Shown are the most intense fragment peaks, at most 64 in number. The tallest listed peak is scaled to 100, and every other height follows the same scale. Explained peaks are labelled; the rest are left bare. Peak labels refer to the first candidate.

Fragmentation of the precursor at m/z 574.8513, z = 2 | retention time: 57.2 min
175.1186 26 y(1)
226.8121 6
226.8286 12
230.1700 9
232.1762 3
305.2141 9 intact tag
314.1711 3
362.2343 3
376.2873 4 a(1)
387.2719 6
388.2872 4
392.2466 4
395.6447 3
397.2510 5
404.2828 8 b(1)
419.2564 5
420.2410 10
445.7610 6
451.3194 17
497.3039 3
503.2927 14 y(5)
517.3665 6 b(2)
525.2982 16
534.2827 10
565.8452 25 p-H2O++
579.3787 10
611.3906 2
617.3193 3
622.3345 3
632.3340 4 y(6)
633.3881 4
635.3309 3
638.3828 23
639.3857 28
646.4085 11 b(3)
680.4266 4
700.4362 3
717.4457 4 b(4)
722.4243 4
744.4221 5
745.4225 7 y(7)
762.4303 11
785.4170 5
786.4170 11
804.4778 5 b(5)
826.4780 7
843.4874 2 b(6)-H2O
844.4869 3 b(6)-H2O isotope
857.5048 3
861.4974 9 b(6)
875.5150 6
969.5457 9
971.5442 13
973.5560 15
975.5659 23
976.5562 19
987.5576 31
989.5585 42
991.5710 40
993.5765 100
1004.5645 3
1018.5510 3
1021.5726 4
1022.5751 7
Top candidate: (+304.21)-VLEASGLR
Estimated confidence: 99%
Matched intensity: 19%
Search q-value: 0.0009
Observed mass: 1147.688 Da
Residues whose order the peaks leave open: none

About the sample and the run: Enzyme: trypsin. Tandem mass spectra were obtained on Orbitrap Fusion Lumos.